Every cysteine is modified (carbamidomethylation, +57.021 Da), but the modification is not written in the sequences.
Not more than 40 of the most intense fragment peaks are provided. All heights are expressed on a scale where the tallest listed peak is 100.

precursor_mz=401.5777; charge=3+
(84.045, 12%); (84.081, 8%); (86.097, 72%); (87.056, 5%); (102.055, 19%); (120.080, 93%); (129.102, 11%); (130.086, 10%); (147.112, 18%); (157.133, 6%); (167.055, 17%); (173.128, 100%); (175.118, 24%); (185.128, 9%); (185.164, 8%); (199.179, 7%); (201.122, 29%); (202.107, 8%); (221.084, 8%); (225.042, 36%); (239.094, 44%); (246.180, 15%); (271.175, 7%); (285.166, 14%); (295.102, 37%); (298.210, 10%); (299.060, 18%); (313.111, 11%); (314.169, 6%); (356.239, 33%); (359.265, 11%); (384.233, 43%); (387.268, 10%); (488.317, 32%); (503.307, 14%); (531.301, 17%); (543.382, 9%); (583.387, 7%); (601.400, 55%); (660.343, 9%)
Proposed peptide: RAGVFEAILVK
Match confidence: 0.99
PTMs: none
Monoisotopic mass: 1201.7183 Da
Backbone bonds with an ion: 7 of 10
Protein match: D-alanine aminotransferase (dat, A0A0K2GIU1)
Position in protein: 172-182
Neutral mass: 1201.711 Da
Stretches of unproven order: R1-G3, A7-I8
Ions assigned: 120.080 -> Imm-F, 86.097 -> Imm-L/I, 384.233 -> b4, 356.239 -> a4, 102.055 -> Imm-E, 147.112 -> y1, 531.301 -> b5, 246.180 -> y2, 503.307 -> a5, 285.166 -> b3, 84.045 -> Imm-E-H2O, 129.102 -> y1-H2O, 359.265 -> y3, 130.086 -> y1-NH3, 298.210 -> internal-AIL, 543.382 -> y5, 660.343 -> b6, 84.081 -> Imm-K-NH3, 314.169 -> internal-EAI

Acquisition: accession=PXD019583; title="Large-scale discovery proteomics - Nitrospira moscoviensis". Organism(s): Nitrospira moscoviensis. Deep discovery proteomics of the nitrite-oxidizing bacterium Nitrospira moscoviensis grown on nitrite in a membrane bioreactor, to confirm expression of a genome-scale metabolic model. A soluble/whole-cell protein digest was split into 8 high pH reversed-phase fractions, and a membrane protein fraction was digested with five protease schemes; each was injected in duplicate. Proteolysis was carried out with trypsin. Acquired on Q Exactive.